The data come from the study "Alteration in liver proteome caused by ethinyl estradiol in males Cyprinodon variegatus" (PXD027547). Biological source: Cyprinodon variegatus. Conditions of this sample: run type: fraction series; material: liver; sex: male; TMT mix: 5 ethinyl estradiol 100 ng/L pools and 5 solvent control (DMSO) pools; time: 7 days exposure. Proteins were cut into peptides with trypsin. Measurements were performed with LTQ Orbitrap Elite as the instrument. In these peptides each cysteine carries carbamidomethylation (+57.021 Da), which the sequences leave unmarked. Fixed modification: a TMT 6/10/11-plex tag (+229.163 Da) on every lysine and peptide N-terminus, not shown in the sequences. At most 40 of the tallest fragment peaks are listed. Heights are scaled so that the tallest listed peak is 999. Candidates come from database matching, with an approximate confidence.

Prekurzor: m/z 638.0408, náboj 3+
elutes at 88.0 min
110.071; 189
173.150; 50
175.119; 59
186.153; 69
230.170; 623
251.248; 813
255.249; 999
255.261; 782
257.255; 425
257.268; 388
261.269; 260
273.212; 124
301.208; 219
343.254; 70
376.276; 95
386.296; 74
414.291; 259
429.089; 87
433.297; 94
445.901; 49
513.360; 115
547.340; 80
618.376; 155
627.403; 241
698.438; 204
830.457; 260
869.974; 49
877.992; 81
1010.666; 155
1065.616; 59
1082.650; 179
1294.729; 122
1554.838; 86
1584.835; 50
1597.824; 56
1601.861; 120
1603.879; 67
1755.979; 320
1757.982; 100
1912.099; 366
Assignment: AIVNAIRDPDANGK [confident, 99%]
Chemical formula: C77[13C]8H144N22[15N]2O25
Calculated mass: 1911.0944 Da
Precursor mass error: +3.2 ppm
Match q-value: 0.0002
Neutral mass: 1911.101 Da
Fragment ions: 230.170 is intact tag, 273.212 is a1, 301.208 is b1, 376.276 is y1, 386.296 is a2, 414.291 is b2, 433.297 is y2, 513.360 is b3, 547.340 is y3, 618.376 is y4, 627.403 is b4, 698.438 is b5, 830.457 is y6, 1065.616 is b8-NH3, 1082.650 is b8, 1294.729 is b10, 1912.099 is precursor